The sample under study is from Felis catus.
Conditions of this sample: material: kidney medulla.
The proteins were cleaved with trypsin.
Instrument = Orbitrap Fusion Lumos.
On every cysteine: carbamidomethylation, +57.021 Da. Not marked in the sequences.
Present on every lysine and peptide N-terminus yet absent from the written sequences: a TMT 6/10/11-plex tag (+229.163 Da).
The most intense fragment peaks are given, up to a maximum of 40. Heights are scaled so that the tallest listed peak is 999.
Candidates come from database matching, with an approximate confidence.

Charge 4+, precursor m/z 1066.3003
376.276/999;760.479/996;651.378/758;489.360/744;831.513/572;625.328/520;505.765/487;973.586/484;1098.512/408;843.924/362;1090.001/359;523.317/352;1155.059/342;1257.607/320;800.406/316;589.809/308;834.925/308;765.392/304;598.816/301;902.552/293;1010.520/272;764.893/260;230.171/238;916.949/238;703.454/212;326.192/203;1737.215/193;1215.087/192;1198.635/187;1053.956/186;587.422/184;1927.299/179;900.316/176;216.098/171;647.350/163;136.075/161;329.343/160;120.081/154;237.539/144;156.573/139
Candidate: GVHQPFDVSAFNASYSDSGLFGIYTISQAAAAGDVIK - 90%
PTMs: only the fixed ones
Calculated monoisotopic mass: 4261.1737 Da
Precursor mass error: -0.4 ppm
Intensity explained: 85%
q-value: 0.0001
From protein: Ubiquinol-cytochrome c reductase core protein 2 (UQCRC2, A0ABI7YQ76)
Organism: Felis catus
Measured neutral mass: 4261.172 Da
Ions assigned: 376.276 y1+, 489.360 y2+, 703.454 y4+, 760.479 y5+, 831.513 y6+, 902.552 y7+, 973.586 y8+, 523.317 b3+, 651.378 b4+, 326.192 b4++, 1010.520 b7+, 505.765 b7++, 598.816 b9++, 764.893 b12++, 800.406 b13++, 843.924 b14++, 1098.512 b19++, 1155.059 b20++, 1198.635 y22-NH3++, 589.809 b9-H2O++, 625.328 b10-H2O++, 834.925 b14-H2O++, 916.949 b15-NH3++, 1090.001 b19-NH3++, 216.098 internal SQ, 120.081 immonium F, 136.075 immonium Y, 230.171 intact tag, 765.392 b12++ 13C